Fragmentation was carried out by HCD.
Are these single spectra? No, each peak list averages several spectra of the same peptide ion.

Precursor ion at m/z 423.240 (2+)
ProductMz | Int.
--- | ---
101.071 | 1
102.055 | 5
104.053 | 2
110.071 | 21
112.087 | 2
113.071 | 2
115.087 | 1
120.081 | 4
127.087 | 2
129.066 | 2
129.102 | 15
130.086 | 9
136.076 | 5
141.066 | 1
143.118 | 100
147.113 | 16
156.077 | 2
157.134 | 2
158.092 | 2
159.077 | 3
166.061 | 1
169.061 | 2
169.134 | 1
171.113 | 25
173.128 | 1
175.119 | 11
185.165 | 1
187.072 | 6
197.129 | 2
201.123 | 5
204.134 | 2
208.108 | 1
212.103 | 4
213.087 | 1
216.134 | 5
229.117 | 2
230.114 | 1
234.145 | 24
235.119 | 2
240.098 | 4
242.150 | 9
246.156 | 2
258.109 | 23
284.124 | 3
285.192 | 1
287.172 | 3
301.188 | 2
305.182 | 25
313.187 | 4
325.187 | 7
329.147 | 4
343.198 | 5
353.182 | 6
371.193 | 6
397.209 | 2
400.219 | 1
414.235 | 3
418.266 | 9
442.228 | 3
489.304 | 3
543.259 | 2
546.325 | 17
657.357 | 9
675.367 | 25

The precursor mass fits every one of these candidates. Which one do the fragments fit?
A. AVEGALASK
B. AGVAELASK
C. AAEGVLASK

Answer: A
In terms of matched b and y ions, the counts are 8 for A, 5 for B and 5 for C.

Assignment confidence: 99%
Annotation: 101.07 is int(GA-CO), 102.06 is immonium E, 129.07 is int(GA), 129.10 is y1-H2O, 130.09 is y1-NH3, 141.07 is int(AS-H2O), 143.12 is a2, 147.11 is y1, 159.08 is int(AS), 169.06 is int(EG-H2O), 171.11 is b2, 187.07 is int(EG), 201.12 is y4-NH3++, 216.13 is y2-H2O, 229.12 is int(VE), 234.15 is y2, 240.10 is int(EGA-H2O), 242.15 is int(GAL), 258.11 is int(EGA), 287.17 is y3-H2O, 305.18 is y3, 313.19 is int(GALA), 343.20 is int(ALAS), 371.19 is int(EGAL), 414.24 is p-H2O++, 418.27 is y4, 489.30 is y5, 546.33 is y6, 657.36 is y7-H2O, 675.37 is y7